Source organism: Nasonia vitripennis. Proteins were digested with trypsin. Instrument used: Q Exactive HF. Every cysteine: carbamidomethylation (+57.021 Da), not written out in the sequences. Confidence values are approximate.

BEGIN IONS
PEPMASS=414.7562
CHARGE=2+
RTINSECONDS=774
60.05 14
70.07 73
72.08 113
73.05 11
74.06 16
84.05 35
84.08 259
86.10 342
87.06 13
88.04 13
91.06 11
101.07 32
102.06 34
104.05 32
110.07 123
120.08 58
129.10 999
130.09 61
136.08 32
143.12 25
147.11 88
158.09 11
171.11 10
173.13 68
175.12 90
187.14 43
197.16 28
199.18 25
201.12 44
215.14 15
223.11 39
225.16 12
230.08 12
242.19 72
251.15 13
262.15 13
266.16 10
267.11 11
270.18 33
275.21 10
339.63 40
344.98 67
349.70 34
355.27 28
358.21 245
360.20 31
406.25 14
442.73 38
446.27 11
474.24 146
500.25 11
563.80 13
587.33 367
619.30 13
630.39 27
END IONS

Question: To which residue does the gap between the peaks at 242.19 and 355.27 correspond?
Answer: The match is leucine or isoleucine (L/I): gap 113.08, residue mass 113.08.

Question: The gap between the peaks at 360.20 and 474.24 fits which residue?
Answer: The gap is 114.04, which matches asparagine (N), residue mass 114.04.

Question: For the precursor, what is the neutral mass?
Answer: Subtract 1.00728 from the m/z and multiply the result by 2: 827.498 Da.

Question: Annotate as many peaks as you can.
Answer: 84.05 = Q-NH3 immonium; 84.08 = K-NH3 immonium; 86.10 = L/I immonium; 87.06 = N immonium; 101.07 = Q immonium; 158.09 = y1-NH3; 175.12 = y1; 225.16 = b2-NH3; 242.19 = b2; 349.70 = y6-NH3++; 355.27 = b3; 358.21 = y6++; 360.20 = y3; 406.25 = prec-NH3++; 474.24 = y4; 587.33 = y5

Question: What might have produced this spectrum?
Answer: LKLNGQR
How sure: 99%
Lower-ranked matches: -

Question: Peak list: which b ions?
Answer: b2 and b3.

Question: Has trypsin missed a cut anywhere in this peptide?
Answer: 1 left uncut: after K2.

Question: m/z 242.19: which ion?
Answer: m/z 242.19 represents b2, namely the first 2 residues (LK), charge 1+.

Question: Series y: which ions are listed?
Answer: y1, y3, y4, y5 and y6.